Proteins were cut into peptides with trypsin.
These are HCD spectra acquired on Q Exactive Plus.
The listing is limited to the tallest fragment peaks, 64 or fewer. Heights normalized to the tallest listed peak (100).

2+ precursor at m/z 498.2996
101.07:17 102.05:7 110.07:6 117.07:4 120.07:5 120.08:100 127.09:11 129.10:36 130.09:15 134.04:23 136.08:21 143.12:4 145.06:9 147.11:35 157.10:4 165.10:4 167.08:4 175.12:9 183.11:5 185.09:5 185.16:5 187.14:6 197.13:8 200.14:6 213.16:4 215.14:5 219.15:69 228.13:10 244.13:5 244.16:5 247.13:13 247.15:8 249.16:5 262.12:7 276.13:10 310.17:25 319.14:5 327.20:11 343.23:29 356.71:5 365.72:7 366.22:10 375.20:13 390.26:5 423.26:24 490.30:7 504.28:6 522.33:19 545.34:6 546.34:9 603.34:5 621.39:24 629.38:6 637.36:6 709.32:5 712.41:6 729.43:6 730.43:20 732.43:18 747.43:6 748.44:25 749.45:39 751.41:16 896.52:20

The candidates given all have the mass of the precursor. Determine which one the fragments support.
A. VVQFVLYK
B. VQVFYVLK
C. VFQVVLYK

C, that is, VFQVVLYK.

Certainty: very strong, 99%
Annotation: immonium F at 120.08, a2 at 219.15, y6 at 749.45, y1-H2O at 129.10, y1 at 147.11, y2 at 310.17, y3 at 423.26, y5 at 621.39, immonium Y at 136.08, y7 at 896.52, y4 at 522.33, y6-NH3 at 732.43, immonium Q at 101.07, y1-NH3 at 130.09, b3 at 375.20, internal QVV at 327.20, internal QV at 228.13, internal FQ at 276.13, b2 at 247.15, internal QV-CO at 200.14, internal VL-CO at 185.16, internal VL at 213.16